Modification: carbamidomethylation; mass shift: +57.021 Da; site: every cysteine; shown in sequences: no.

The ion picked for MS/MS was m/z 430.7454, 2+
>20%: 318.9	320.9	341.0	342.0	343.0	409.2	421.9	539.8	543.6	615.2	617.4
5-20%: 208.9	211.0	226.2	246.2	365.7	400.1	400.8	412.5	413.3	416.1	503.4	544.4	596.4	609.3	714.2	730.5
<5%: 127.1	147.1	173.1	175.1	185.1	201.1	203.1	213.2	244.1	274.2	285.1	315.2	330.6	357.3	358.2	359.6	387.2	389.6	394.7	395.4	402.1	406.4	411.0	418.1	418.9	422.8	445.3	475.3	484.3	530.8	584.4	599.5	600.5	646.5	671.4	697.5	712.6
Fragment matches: 147.1: y_1 +K; 246.2: y_2 +V; 208.9: y_4^2 +GI; 503.4: y_5 +S; 617.4: y_6 +N; 730.5: y_7 +L; 244.1: b_2 +(carb)-SL; 358.2: b_3 +N; 445.3: b_4 +S; 615.2: b_6 +GI; 714.2: b_7 +V; 226.2: b_2-18; 341.0: b_3-17; 697.5: b_7-17; 421.9: parent-18^2
Candidates, best first:
#1 (carb)-SLNSGIVK (prob. 85%)
Modifications: carbamylation on the N-terminus; Formula: C36H65N11O13; Intensity explained: 32%; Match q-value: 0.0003; Protein: Pyruvate kinase (pyk, P80885); Protein's organism: Bacillus subtilis; Observed mass: 859.476 Da; Residues the ladder does not order: G5-I6

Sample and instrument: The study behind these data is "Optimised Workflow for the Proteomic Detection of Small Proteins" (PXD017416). Sample origin: Bacillus subtilis subsp. subtilis str. 168. Proteolysis was carried out with trypsin. Spectra were acquired by CID fragmentation. Expect fragment mass errors of up to 0.5 m/z.